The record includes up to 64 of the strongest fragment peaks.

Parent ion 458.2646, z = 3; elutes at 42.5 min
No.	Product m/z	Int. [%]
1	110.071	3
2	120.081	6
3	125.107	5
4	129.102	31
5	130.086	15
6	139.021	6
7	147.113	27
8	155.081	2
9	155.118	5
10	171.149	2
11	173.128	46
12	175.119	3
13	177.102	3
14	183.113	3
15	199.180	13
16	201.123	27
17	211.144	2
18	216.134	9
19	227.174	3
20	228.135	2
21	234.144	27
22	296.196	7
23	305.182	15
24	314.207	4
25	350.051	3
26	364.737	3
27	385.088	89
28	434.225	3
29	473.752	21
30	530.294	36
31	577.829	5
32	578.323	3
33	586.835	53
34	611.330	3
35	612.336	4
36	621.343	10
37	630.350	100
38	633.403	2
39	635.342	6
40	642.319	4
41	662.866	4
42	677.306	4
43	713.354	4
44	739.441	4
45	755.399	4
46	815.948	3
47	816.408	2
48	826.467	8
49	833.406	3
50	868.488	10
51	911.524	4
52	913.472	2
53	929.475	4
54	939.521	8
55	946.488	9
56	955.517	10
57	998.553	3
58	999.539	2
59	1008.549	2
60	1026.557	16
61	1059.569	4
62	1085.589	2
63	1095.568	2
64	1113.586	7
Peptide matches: {"LSLILRNEEASK": 0.99}
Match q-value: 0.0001; Neutral mass: 1371.772 Da; Order taken from the database: N7-E8
What each peak is:
| m/z | ion |
|---|---|
| 129.10 | y1-H2O |
| 130.09 | y1-NH3 |
| 147.11 | y1 |
| 173.13 | a2 |
| 183.11 | b2-H2O |
| 199.18 | internal LI-CO |
| 201.12 | b2 |
| 216.13 | y2-H2O |
| 227.17 | internal LI |
| 234.14 | y2 |
| 296.20 | b3-H2O |
| 305.18 | y3 |
| 314.21 | b3 |
| 434.23 | y4 |
| 473.75 | y8++ |
| 530.29 | y9++ |
| 577.83 | y10-H2O++ |
| 578.32 | y10-NH3++ |
| 586.84 | y10++ |
| 621.34 | y11-H2O++ |
| 630.35 | y11++ |
| 677.31 | y6 |
| 833.41 | y7 |
| 929.48 | y8-NH3 |
| 946.49 | y8 |
| 1059.57 | y9 |

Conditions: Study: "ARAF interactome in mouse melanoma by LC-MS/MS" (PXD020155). The sample material stems from Mus musculus. The sample: strain: NRAS-mutated mouse melanoma cells; material: cultured melanoma cells; medium: HAM F-12 with 10% fetal bovine serum; extract: anti-ARAF immunoprecipitation, on-bead tryptic digest. The peptides come from proteins digested with trypsin. Spectra from Q Exactive HF-X, fragmentation method HCD.